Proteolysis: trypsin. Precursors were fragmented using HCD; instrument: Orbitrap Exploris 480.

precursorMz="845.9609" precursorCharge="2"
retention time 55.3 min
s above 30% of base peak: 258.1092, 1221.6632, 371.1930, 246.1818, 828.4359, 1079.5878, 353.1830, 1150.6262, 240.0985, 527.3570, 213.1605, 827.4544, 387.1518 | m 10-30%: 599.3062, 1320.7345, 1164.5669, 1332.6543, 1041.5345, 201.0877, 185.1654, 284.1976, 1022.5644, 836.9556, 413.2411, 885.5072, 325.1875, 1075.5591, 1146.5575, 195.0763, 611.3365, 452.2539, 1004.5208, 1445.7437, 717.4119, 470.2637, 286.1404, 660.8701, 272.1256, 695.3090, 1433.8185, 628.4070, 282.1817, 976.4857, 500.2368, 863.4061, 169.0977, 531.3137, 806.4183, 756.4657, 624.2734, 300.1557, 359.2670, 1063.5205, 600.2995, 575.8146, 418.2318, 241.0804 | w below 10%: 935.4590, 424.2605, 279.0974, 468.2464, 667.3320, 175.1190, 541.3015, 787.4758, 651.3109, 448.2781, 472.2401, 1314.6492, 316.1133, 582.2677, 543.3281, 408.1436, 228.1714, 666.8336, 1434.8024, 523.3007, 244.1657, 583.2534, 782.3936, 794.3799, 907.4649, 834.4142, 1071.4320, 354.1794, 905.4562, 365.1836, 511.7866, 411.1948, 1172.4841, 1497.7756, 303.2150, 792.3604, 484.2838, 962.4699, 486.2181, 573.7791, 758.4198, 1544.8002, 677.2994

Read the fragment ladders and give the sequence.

With a charge of 2+, the precursor at m/z 845.9609 amounts to 1689.907 Da as a neutral molecule.

y series from the C-terminal end, starting value H2O + H+ (19.018):
y2 246.1818: +227.1640 = a gap, perhaps K + V
y3 359.2670: +113.0852 = L/I
y5 527.3570: +168.0900 = a gap, perhaps A + P
y6 628.4070: +101.0500 = T
y7 756.4657: +128.0587 = Q
y8 885.5072: +129.0415 = E
y9 1022.5644: +137.0572 = H
y10 1079.5878: +57.0234 = G
y11 1150.6262: +71.0384 = A
y12 1221.6632: +71.0370 = A
y13 1320.7345: +99.0713 = V
y14 1433.8185: +113.0840 = L/I
Interval from the last y ion to the full peptide (MH+): 257.10 = a gap, perhaps C(+57.02) + P, or E + Q

The b ions, taken from the N-terminus, build up from a proton (1.007):
b2 258.1092: +257.1019 = a gap, perhaps A + W, or C(+57.02) + P, or E + Q
b3 371.1930: +113.0838 = L/I
b4 470.2637: +99.0707 = V
b5 541.3015: +71.0378 = A
b 806.4183: +265.1168 = a gap, perhaps H + Q
b 935.4590: +129.0407 = E
b 1063.5205: +128.0615 = Q
b 1164.5669: +101.0464 = T
b 1332.6543: +168.0874 = a gap, perhaps A + P
b 1445.7437: +113.0894 = L/I
b 1544.8002: +99.0565 = V
Remaining mass between the last b ion and MH+ - H2O: 128.10 = K

Partial sequence: [257.1019 Da]LVAAGHEQT[168.0874 Da]LVK. L is written for L/I.

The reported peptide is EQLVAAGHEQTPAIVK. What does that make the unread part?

Gap 257.1019 -> EQ (257.101)
Gap 168.0874 -> PA (168.090)
Whole peptide: calculated 1689.905 Da, measured 1689.907.

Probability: 0.99
Fragment annotation:
- 258.1092: b2
- 1221.6632: y12
- 371.1930: b3
- 246.1818: y2
- 1079.5878: y10
- 353.1830: b3-H2O
- 1150.6262: y11
- 240.0985: b2-H2O
- 527.3570: y5
- 213.1605: int. LV
- 1320.7345: y13
- 1164.5669: b11
- 1332.6543: b13
- 185.1654: int. LV-CO
- 284.1976: int. LVA
- 1022.5644: y9
- 836.9556: p-H2O(2+)
- 885.5072: y8
- 1146.5575: b11-H2O
- 611.3365: y12(2+)
- 452.2539: b4-H2O
- 1445.7437: b14
- 717.4119: y14(2+)
- 470.2637: b4
- 660.8701: y13(2+)
- 1433.8185: y14
- 628.4070: y6
- 282.1817: int. PAI
- 169.0977: int. PA
- 806.4183: b8
- 756.4657: y7
- 359.2670: y3
- 1063.5205: b10
- 575.8146: y11(2+)
- 241.0804: b2-NH3
- 935.4590: b9
- 667.3320: b13(2+) iso1
- 541.3015: b5
- 1314.6492: b13-H2O
- 228.1714: y2-H2O
- 666.8336: b13(2+)
- 907.4649: a9
- 511.7866: y9(2+)
- 573.7791: b11-H2O(2+)
- 1544.8002: b15